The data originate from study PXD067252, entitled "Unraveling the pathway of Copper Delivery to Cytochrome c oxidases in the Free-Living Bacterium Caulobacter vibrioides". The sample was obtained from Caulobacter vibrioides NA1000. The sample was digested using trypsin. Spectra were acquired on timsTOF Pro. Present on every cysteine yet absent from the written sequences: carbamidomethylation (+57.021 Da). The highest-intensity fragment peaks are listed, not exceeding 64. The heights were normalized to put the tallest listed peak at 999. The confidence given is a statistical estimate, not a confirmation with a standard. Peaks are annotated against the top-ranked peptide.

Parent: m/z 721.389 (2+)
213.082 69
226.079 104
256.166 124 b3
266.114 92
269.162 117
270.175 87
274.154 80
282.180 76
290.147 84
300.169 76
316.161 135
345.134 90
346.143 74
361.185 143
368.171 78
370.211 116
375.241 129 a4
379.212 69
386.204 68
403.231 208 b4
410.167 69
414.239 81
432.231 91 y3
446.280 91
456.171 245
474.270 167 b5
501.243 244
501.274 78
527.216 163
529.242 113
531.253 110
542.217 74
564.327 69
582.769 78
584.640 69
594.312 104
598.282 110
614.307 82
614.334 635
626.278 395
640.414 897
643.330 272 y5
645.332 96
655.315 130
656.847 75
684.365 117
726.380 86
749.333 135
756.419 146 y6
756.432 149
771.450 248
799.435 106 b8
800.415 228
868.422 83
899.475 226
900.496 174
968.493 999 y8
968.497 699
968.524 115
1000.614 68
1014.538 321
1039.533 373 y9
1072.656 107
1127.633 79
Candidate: ALAFAPDLPNAWR
Confidence: fairly high, 90%
Modifications: none; Molecular formula: C68H100N18O17; Explained intensity: 24%; Cleavages seen: 6 of 12; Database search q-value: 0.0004; Source protein: NADH-dependent flavin oxidoreductase (CCNA_03179, A0A0H3CAY7); Location: 340-352; Measured neutral mass: 1440.763 Da
Likely co-fragmented peptide: LAMLNEMPGVLVR, 2+, precursor 721.89. Ions: y6 640.414, y7 771.450, y8 900.496, y9 1014.538